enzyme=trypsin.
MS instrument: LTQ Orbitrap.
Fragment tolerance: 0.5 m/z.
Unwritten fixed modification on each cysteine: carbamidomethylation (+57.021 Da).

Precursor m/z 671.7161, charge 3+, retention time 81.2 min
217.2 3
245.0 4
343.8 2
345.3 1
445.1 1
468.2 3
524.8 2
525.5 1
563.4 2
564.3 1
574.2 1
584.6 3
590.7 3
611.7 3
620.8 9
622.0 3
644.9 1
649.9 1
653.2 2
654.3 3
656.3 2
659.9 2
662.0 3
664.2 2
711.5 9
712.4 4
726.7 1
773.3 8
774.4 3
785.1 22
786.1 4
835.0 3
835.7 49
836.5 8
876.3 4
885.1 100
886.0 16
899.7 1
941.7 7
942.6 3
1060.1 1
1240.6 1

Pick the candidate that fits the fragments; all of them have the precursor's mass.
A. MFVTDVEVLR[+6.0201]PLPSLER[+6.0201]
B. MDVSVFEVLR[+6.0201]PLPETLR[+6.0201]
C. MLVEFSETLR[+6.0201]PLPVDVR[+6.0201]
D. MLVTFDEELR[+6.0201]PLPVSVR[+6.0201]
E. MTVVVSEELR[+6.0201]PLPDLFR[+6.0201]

(D)
The matched b and y ions number 1 for A, 2 for B, 8 for C, 16 for D and 2 for E.

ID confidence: 99%
Fragment annotation: y15++ = 885.1, y14++ = 835.7, y13++ = 785.1, b10++ = 620.8, y12++ = 711.5, y7 = 773.3, y16++ = 941.7, b2 = 245.0, y11++ = 654.3, a2 = 217.2, y8++ = 468.2, y5 = 563.4, y9++ = 524.8, b10 = 1240.6, y5 13C = 564.3